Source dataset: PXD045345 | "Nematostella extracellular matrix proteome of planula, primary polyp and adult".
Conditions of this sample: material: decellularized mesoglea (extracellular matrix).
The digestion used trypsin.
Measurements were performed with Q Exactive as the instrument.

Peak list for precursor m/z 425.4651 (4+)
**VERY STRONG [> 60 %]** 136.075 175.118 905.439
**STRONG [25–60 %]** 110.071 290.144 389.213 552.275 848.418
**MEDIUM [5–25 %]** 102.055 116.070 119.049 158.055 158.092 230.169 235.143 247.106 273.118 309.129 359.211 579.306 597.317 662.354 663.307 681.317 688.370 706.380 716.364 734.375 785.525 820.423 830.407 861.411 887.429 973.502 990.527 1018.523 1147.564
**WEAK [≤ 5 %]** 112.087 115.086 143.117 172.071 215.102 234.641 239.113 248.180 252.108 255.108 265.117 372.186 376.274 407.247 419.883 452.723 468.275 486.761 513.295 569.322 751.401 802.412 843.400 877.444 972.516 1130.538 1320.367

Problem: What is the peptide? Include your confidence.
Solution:
1) [+229.1629]-EHTHNGIEYVDR	secure

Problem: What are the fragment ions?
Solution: 175.12 -> y1+, 290.14 -> y2+, 389.21 -> y3+, 552.28 -> y4+, 681.32 -> y5+, 359.21 -> b1+, 597.32 -> b3+, 734.38 -> b4+, 848.42 -> b5+, 905.44 -> b6+, 1018.52 -> b7+, 1147.56 -> b8+, 158.09 -> y1-NH3+, 273.12 -> y2-NH3+, 372.19 -> y3-NH3+, 663.31 -> y5-H2O+, 579.31 -> b3-H2O+, 716.36 -> b4-H2O+, 830.41 -> b5-H2O+, 887.43 -> b6-H2O+, 1130.54 -> b8-NH3+, 468.28 -> a2+, 569.32 -> a3+, 706.38 -> a4+, 820.42 -> a5+, 877.44 -> a6+, 990.53 -> a7+, 172.07 -> internal-NG, 215.10 -> internal-VD, 239.11 -> internal-HT, 252.11 -> internal-HN, 309.13 -> internal-HNG, 102.06 -> imm. E, 110.07 -> imm. H, 112.09 -> imm. R-NH3, 136.08 -> imm. Y, 230.17 -> intact tag

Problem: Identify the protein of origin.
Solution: Uncharacterized protein (NEMVEDRAFT_v1g160673, A7RMS6), residues 16 to 27.

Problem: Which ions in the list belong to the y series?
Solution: y1, y2, y3, y4 and y5.

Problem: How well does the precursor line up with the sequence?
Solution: Calculation gives m/z 425.4654, hence an error of -0.7 ppm.

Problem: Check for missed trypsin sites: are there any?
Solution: No site was missed.